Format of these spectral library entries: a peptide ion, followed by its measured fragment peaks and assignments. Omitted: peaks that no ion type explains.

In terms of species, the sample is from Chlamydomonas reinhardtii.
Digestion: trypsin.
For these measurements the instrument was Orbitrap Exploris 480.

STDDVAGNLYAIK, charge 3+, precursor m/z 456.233
147.113	1.00 (y1);
161.093	0.31 (a2);
189.088	0.43 (b2);
228.135	0.37 (int VAG);
260.197	0.46 (y2);
331.234	0.54 (y3);
401.131	0.19 (b4-H2O);
419.141	0.65 (b4);
490.217	0.24 (a5);
494.299	0.62 (y4);
518.210	0.20 (b5);
607.383	0.21 (y5);
761.422	0.24 (y7-NH3);
778.448	0.40 (y7)
Confidence in the match: confident

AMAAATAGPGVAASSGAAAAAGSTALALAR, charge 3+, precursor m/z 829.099
175.091	0.06 (a2);
175.119	0.16 (y1);
203.085	0.08 (b2);
214.119	0.06 (int AAA);
226.120	0.05 (int AGP);
246.157	0.09 (y2);
274.123	0.16 (b3);
285.156	0.07 (int AAAA);
345.159	0.13 (b4);
359.241	0.08 (y3);
388.201	0.07 (a5);
416.197	0.15 (b5);
430.278	0.10 (y4);
499.234	0.13 (b6-H2O);
517.245	0.13 (b6);
543.362	0.08 (y5);
570.271	0.17 (b7-H2O);
588.283	0.14 (b7);
614.400	0.17 (y6);
645.305	0.08 (b8);
715.447	0.15 (y7);
802.481	0.19 (y8);
859.501	1.00 (y9);
880.438	0.04 (b11-H2O);
898.446	0.11 (b11);
930.539	0.60 (y10);
969.483	0.08 (b12);
983.559	0.04 (y11-H2O);
1001.577	0.47 (y11);
1040.522	0.08 (b13);
1072.613	0.29 (y12);
1143.653	0.15 (y13);
1445.777	0.05 (y17);
1516.816	0.04 (y18)
Confidence in the match: confident

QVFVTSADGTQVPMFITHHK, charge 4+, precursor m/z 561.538
200.140	0.47 (a2);
210.124	0.15 (b2-H2O);
228.135	0.28 (b2);
266.162	0.13 (y2-H2O);
284.172	0.19 (y2);
357.193	0.17 (b3-H2O);
358.176	0.15 (b3-NH3);
375.203	0.17 (b3);
421.232	0.13 (y3);
456.262	0.14 (b4-H2O);
505.766	0.43 (y8 2+);
522.278	0.23 (y4);
555.302	0.10 (y9 2+);
635.364	0.15 (y5);
644.342	0.14 (b6-H2O);
782.436	0.21 (y6);
913.473	0.21 (y7);
1010.526	1.00 (y8);
1109.601	0.11 (y9)
Confidence in the match: confident

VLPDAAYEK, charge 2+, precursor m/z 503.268
185.165	0.86 (a2);
213.160	0.23 (b2);
258.109	0.07 (int DAA);
276.155	0.08 (y2);
284.125	0.17 (int PDA);
355.161	0.21 (int PDAA);
397.190	0.85 (y7 2+);
439.218	0.19 (y3);
510.257	0.08 (y4);
518.224	0.12 (int PDAAY);
581.294	0.33 (y5);
647.268	0.09 (int PDAAYE);
696.321	0.44 (y6);
793.374	1.00 (y7)
Confidence in the match: confident